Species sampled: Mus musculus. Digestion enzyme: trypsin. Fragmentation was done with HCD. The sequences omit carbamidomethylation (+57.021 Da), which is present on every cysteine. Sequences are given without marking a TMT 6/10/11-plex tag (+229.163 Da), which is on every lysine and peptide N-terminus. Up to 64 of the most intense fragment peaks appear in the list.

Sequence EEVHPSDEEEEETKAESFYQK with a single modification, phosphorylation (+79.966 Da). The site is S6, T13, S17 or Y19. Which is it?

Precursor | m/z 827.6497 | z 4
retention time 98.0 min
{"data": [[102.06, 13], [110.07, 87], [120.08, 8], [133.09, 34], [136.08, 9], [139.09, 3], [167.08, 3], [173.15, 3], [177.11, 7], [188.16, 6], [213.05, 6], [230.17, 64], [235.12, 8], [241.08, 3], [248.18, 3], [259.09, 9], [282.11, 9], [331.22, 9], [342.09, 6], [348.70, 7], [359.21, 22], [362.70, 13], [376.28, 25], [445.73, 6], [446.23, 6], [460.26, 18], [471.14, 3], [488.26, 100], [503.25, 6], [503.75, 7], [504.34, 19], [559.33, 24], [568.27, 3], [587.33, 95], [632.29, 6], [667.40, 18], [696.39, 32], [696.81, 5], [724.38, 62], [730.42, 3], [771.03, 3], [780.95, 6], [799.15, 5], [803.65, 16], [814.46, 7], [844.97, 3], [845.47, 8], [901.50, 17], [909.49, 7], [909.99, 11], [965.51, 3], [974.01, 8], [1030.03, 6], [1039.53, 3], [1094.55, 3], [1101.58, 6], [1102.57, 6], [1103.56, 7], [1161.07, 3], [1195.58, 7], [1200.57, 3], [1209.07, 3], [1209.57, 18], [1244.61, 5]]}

It is on S6, making the peptide EEVHPS[Phospho]DEEEEETKAESFYQK. It is S6, and not T13, that fits y10 2+ at 844.97, y11 2+ at 909.49 and y12 2+ at 974.01. With the modification on S6 there is a fit to y5 at 901.50, y11 2+ at 909.49 and y12 2+ at 974.01; with it on S17 there is not. ion(s): y3 at 667.40, y5 at 901.50 and y12 2+ at 974.01 | fits: S6 | does not fit: Y19.

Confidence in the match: almost certain, 99%
Assignments: 376.28 is y1 | 504.34 is y2 | 667.40 is y3 | 814.46 is y4 | 901.50 is y5 | 1101.58 is y7 | 844.97 is y10 2+ | 909.49 is y11 2+ | 974.01 is y12 2+ | 359.21 is b1 | 488.26 is b2 | 587.33 is b3 | 724.38 is b4 | 362.70 is b4 2+ | 965.51 is y12-NH3 2+ | 1030.03 is y13-NH3 2+ | 1094.55 is y14-NH3 2+ | 445.73 is b6-H3PO4 2+ | 503.25 is b7-H3PO4 2+ | 632.29 is b9-H3PO4 2+ | 696.81 is b10-H3PO4 2+ | 331.22 is a1 | 460.26 is a2 | 559.33 is a3 | 696.39 is a4 | 235.12 is HP internal | 241.08 is EE-H2O internal | 259.09 is EE internal | 102.06 is immonium E | 110.07 is immonium H | 120.08 is immonium F | 136.08 is immonium Y | 230.17 is cleaved tag | 446.23 is b6-H3PO4 2+ iso1 | 503.75 is b7-H3PO4 2+ iso1 | 909.99 is y11 2+ iso1 | 1102.57 is y7 iso1